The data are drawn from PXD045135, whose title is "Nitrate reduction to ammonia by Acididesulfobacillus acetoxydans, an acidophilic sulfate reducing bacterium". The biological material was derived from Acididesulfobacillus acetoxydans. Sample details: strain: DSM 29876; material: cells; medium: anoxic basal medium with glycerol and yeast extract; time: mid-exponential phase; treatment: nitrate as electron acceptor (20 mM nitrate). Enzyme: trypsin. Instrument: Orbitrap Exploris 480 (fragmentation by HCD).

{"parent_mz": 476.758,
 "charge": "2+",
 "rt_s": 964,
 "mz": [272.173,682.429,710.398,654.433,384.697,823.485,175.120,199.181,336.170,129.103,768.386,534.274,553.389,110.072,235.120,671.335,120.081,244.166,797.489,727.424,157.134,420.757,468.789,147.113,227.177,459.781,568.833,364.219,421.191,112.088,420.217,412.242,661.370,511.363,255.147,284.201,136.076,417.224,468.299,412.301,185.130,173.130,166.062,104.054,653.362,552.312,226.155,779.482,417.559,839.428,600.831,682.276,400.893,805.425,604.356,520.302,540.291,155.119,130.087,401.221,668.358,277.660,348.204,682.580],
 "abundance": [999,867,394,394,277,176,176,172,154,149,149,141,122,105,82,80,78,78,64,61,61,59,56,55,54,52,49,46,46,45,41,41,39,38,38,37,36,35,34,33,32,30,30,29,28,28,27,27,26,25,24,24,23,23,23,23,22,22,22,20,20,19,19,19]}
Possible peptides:
1. IAPHIMDR, 0.99
Formula: C41H69N13O11S | Calculated mass: 951.4960 Da | Share of listed intensity explained: 22% | Cleavages seen: 6 of 7 | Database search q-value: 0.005 | Taxon: Acididesulfobacillus acetoxydans | Observed mass: 951.501 Da | Termini: one end was not made by the enzyme | Residues whose order the peaks leave open: M6-D7
Identified fragments: y6²⁺ 384.697, y1 175.120, y5²⁺ 336.170, y6 768.386, y4 534.274, Imm-H 110.072, y5 671.335, a2 157.134, y3 421.191, Imm-R-NH3 112.088, y7²⁺ 420.217, b2 185.130, Imm-M 104.054, y7 839.428, int PHI 348.204